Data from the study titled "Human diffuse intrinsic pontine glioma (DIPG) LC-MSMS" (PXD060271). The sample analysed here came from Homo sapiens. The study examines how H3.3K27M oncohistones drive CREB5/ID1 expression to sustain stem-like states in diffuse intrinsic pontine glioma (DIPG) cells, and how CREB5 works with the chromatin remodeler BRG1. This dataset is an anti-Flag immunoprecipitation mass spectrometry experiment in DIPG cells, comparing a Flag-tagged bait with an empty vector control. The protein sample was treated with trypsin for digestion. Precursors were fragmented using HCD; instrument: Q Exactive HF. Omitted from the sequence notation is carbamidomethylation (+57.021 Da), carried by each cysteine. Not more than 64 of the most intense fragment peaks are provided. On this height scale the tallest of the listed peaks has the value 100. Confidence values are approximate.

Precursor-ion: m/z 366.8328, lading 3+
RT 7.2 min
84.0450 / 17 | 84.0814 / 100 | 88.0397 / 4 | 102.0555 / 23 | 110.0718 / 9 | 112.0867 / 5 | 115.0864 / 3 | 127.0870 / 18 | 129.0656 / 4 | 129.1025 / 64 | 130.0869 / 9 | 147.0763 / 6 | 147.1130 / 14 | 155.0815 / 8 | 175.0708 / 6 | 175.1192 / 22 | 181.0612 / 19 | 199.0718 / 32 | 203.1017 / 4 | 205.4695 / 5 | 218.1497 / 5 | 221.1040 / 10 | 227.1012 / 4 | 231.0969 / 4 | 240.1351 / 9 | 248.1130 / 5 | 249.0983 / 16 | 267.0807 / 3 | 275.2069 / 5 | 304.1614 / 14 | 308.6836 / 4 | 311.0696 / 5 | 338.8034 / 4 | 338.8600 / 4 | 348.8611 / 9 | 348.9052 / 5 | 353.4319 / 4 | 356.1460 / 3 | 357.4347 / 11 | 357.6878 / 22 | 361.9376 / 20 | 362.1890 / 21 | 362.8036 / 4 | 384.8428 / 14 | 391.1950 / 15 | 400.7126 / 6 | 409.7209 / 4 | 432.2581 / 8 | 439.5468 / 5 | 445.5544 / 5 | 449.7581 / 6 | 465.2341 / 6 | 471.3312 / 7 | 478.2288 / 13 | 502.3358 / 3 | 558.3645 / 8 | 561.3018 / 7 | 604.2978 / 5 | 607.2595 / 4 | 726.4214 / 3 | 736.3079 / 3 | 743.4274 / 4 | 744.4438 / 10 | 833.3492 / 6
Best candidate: QHPEESSER (prob. 99%)
Mods: none
Monoisotopic mass: 1097.4738 Da
Precursor error: +2.5 ppm
Explained intensity: 22%
Source protein: Tight junction protein 1 (TJP1, Q07157)
Location: 1118-1126
Measured neutral mass: 1097.477 Da
Order not fixed by the main ion series: Q1-H2
Annotated peaks: 175.12 = y1+; 304.16 = y2+; 391.20 = y3+; 478.23 = y4+; 607.26 = y5+; 736.31 = y6+; 833.35 = y7+; 248.11 = b2-H2O+; 249.10 = b2-NH3+; 84.05 = immonium E-H2O; 102.06 = immonium E; 110.07 = immonium H; 112.09 = immonium R-NH3